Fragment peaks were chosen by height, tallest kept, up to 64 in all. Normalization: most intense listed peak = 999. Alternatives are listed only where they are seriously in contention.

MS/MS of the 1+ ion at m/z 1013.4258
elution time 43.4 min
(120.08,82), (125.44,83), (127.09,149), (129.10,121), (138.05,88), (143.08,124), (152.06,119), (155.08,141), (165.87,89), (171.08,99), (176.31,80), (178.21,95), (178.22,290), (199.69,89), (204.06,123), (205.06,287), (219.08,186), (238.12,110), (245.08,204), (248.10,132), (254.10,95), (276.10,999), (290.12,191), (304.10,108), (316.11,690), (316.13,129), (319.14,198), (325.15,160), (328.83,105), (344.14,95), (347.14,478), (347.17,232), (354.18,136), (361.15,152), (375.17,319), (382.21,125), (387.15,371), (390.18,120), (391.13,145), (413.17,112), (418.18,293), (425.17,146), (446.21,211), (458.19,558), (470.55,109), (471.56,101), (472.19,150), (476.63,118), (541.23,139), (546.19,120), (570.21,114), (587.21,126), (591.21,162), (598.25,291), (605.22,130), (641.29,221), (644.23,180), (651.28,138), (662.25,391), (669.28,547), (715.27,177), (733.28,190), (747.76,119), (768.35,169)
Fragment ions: b2 (245.08); b3 (316.11); b4 (387.15); b5 (458.19); b6 (605.22); b7 (662.25); b8 (733.28); b6-CH4SO (541.23); b6-H2O (587.21); b7-CH4SO (598.25); b7-H2O (644.23); b8-CH4SO (669.28); b8-H2O (715.27); b9-CH4SO (768.35); internal AM(+15.99)G (276.10); internal AAM(+15.99) (290.12); internal AAM(+15.99)G (347.14); internal AAAM(+15.99) (361.15); internal M(+15.99)GAV (375.17)
Candidate peptides:
1) DEAAAM(+15.99)GAVY | 99%
Modified residues: oxidation on M6
Molecular formula: C42H64N10O17S
Calculated mass: 1012.4172 Da
Mass error: +1.3 ppm
Explained intensity: 50%
Bond coverage: 7 of 9
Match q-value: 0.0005
Species: Homo sapiens
Measured neutral mass: 1012.419 Da
Order taken from the database: D1-E2, V9-Y10

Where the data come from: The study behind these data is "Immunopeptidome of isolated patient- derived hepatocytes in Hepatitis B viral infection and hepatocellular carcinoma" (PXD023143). The sample was taken from Homo sapiens. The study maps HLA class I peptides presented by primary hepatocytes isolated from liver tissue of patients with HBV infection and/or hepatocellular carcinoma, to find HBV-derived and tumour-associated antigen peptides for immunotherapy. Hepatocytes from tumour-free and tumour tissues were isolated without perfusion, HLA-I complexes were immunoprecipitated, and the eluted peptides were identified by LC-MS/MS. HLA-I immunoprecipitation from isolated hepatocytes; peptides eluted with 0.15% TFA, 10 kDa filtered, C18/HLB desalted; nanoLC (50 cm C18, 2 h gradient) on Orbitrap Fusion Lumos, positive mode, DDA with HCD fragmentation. Experimental condition: extract: HLA-I bound peptides (immunoprecipitation). No protease was added before measurement. Which instrument and fragmentation? Orbitrap Fusion Lumos and HCD.